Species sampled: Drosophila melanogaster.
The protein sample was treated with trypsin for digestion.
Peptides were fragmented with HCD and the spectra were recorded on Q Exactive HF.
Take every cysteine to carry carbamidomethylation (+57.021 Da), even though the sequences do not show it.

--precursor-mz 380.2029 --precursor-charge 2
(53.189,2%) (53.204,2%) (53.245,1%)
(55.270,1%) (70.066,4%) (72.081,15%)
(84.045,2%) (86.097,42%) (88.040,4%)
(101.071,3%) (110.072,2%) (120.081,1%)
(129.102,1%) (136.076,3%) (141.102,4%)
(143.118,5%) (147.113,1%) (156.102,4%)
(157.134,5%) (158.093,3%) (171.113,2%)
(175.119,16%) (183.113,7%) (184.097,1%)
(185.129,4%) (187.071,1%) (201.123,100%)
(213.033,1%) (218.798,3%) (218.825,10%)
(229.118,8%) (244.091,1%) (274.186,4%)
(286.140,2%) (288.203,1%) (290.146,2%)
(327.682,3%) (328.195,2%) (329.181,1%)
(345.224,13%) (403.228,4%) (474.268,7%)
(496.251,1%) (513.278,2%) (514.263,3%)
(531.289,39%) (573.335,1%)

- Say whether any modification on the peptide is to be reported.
  None.

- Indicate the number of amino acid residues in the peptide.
  It contains 7 residues.

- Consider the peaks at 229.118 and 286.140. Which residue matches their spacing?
  That is a gap of 57.022, so it matches glycine (G) (residue mass 57.021).

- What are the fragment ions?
  y1 +R 175.119
y2 +I 288.203
y3 +G 345.224
y4 +E 474.268
y5 +G 531.289
b2 +DL 229.118
b3 +G 286.140
y1-17 158.093
y3-17 328.195
y5-18 513.278
y5-17 514.263
a1 88.040
a2 201.123
internal LG-28 143.118
internal LG 171.113
internal GE 187.071
internal GEG 244.091
E-18 immonium 84.045
L/I immonium 86.097

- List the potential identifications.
  DLGEGIR (0.85); alternatively other (0.15)

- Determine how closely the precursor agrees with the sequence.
  m/z (calc) = 380.2034; error = -1.3 ppm.